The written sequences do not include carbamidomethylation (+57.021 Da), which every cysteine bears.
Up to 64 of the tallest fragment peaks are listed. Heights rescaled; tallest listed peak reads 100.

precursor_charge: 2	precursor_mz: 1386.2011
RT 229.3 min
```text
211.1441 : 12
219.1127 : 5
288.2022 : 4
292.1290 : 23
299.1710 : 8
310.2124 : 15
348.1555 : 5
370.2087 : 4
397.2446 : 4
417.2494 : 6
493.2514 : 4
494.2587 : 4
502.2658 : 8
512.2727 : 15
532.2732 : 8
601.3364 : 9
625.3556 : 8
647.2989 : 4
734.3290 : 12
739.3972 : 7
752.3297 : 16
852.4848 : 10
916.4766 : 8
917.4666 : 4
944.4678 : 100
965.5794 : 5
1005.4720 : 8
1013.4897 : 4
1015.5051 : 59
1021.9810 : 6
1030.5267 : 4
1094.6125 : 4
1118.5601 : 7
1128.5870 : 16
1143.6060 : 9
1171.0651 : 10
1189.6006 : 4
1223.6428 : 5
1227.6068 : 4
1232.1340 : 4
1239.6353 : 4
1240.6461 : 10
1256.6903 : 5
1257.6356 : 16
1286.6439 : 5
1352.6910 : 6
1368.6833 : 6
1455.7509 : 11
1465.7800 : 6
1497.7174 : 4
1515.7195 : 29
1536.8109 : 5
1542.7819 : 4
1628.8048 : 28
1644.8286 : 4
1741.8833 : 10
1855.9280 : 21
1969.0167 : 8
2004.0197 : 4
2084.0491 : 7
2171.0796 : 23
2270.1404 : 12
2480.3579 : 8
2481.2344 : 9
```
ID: not identified
Measured neutral mass: 2770.388 Da

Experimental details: Experimental condition: organism: Synechococcus; treatment: cyanophage infection. Proteolysis: trypsin. Spectra were acquired by HCD fragmentation; the instrument was Q Exactive.